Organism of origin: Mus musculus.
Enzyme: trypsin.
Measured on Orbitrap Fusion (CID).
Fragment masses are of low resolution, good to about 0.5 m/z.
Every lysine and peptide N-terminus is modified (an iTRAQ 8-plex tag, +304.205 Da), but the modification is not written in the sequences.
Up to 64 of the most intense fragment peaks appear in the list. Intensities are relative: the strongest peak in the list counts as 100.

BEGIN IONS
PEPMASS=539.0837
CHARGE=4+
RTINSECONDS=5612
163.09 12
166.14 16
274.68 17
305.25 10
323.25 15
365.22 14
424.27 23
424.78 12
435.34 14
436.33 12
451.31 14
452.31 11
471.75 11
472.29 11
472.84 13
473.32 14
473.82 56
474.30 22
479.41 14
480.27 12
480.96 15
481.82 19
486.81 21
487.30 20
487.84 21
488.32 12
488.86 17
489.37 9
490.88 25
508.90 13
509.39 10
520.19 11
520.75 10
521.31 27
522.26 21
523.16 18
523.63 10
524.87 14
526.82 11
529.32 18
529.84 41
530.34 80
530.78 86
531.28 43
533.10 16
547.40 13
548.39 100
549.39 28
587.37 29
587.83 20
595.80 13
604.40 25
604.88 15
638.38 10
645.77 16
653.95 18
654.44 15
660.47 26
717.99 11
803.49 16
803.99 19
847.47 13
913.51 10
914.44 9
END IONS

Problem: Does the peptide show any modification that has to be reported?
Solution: No, none.

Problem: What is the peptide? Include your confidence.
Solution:
  EVWQVNLKPK (confident)

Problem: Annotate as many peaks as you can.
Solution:
451.31: y_1
548.39: y_2
604.40: y_5++
653.95: y_6++
717.99: y_7++
847.47: b_4
473.82: b_5++
530.78: b_6++
587.37: b_7++
803.49: b_8++
530.34: y_2-H2O
549.39: y_2 iso1

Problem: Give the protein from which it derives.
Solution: Insulin receptor substrate 2 (Irs2, P81122), residues 193 to 202.

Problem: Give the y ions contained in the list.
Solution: y1, y2, y5, y6 and y7.

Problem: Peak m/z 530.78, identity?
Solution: That peak, m/z 530.78, is b_6++: the first 6 residues (EVWQVN), charge 2+.

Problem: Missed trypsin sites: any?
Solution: No.